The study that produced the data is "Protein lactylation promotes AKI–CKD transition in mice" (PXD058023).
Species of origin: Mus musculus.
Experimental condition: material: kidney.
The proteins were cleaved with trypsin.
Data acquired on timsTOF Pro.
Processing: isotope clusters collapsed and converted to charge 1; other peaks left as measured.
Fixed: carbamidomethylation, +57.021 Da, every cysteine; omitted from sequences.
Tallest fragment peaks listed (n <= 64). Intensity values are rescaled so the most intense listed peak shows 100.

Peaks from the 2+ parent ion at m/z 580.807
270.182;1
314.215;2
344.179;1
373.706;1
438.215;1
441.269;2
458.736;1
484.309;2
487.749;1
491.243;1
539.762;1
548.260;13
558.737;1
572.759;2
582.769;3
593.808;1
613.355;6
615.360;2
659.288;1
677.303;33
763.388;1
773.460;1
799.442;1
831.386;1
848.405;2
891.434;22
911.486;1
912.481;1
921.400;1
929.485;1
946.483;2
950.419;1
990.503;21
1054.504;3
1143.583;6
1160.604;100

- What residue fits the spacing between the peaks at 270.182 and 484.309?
  Taking the difference yields 214.127, in agreement with lysine (K) with hydroxyisobutyrylation, residue mass 214.132.

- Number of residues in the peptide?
  A total of 10 residues.

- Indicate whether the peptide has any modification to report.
  Yes, modified as follows: hydroxyisobutyrylation on K4.

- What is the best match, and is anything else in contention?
  AVVK[hydroxyisobutyryl]EGQMGR (strong)

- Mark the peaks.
  b(3)	270.18
K[hydroxyisobutyryl]E internal	344.18
b(4)	484.31
y(4)	491.24
y(5)	548.26
b(5)	613.36
y(6)-H2O	659.29
y(6)	677.30
y(7)	891.43
y(8)	990.50
precursor	1160.60

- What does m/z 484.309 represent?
  The m/z 484.309 peak is b(4), meaning the first 4 residues (AVVK), charge 1+.